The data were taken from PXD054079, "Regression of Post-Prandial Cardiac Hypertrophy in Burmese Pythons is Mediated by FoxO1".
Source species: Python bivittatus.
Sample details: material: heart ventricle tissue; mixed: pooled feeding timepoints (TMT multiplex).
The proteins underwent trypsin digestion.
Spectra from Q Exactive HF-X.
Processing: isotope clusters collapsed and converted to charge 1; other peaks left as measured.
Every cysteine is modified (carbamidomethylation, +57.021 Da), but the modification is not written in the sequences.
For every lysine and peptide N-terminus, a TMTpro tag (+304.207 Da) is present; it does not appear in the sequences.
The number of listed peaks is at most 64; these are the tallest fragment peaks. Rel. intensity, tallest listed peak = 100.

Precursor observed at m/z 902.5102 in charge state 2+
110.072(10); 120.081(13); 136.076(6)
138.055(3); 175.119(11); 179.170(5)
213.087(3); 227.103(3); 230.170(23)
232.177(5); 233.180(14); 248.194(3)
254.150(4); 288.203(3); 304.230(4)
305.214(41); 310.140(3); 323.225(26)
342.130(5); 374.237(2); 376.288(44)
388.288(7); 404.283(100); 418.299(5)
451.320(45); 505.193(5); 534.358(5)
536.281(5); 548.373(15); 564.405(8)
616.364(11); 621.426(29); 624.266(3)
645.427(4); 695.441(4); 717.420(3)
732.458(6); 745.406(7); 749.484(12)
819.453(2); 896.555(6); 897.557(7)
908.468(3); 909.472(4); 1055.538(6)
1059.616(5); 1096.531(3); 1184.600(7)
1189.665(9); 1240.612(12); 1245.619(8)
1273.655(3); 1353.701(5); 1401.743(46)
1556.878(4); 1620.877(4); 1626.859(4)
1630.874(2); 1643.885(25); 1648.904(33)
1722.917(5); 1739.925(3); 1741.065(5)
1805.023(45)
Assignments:
451.320 y1 +K
564.405 y2 +L
621.426 y3 +G
749.484 y4 +Q
896.555 y5 +F
1059.616 y6 +Y
404.283 b1 +V
616.364 b3 +PN[Deamidated]
745.406 b4 +E
908.468 b5 +Y
1055.538 b6 +F
1240.612 b8 +QG
1353.701 b9 +L
732.458 y4-NH3
376.288 a1
213.087 int PN[Deamidated]
342.130 int PN[Deamidated]E
505.193 int PN[Deamidated]EY
120.081 imm F
136.076 imm Y
305.214 cleaved tag
Ranking:
* VPN[Deamidated]EYFQGLK - 95%
Mods: deamidation on N3
Chemical formula: C72[13C]14H132N14[15N]4O23
Calculated monoisotopic mass: 1803.0064 Da
Explained intensity: 49%
Bonds covered: 8 of 9
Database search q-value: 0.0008
Taxon: Python bivittatus
Residues whose order the peaks leave open: P2-N3